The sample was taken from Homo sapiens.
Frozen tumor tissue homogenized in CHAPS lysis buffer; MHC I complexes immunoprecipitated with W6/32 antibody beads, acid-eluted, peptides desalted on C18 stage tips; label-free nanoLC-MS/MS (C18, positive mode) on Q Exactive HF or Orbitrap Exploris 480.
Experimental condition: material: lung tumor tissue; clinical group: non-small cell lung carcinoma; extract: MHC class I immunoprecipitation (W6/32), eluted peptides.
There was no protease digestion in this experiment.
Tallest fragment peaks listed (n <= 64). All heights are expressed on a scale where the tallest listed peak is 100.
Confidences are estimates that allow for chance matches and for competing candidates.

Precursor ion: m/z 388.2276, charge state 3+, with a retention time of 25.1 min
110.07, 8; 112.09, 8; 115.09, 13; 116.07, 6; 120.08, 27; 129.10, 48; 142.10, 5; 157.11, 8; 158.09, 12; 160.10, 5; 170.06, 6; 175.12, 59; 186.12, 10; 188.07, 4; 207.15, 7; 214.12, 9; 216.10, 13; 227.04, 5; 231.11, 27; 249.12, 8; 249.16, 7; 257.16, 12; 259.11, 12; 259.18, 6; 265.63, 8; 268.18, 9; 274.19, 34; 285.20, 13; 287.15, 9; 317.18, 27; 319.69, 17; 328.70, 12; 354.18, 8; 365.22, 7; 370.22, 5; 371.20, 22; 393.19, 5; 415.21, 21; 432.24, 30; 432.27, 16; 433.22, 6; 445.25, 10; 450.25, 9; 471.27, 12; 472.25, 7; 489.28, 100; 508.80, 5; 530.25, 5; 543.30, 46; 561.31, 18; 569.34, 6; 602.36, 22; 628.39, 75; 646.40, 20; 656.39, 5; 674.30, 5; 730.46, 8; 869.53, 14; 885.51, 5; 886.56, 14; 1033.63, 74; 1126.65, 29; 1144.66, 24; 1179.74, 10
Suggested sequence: EFRKLTNVR
Match probability: 0.99
Calculated mass: 1161.6618 Da; Precursor error: -0.7 ppm; Protein match: Receptor-type tyrosine-protein phosphatase epsilon (PTPRE, P23469); Residues the ladder does not order: T6-N7
Ions assigned: 112.09 (immonium R-NH3), 120.08 (immonium F), 157.11 (y1-H2O), 158.09 (y1-NH3), 175.12 (y1), 186.12 (internal-NV-CO), 214.12 (internal-NV), 216.10 (internal-TN), 249.12 (a2), 257.16 (y2-NH3), 259.11 (b2-H2O), 274.19 (y2), 285.20 (internal-RK), 328.70 (b5-H2O++), 370.22 (y3-H2O), 371.20 (y3-NH3), 415.21 (b3-H2O), 432.27 (internal-FRK), 433.22 (b3), 445.25 (b7++), 471.27 (y4-H2O), 472.25 (y4-NH3), 489.28 (y4), 508.80 (y8-NH3++), 543.30 (b4-H2O), 561.31 (b4), 602.36 (y5), 656.39 (b5-H2O), 730.46 (y6), 869.53 (y7-NH3), 886.56 (y7), 1033.63 (y8)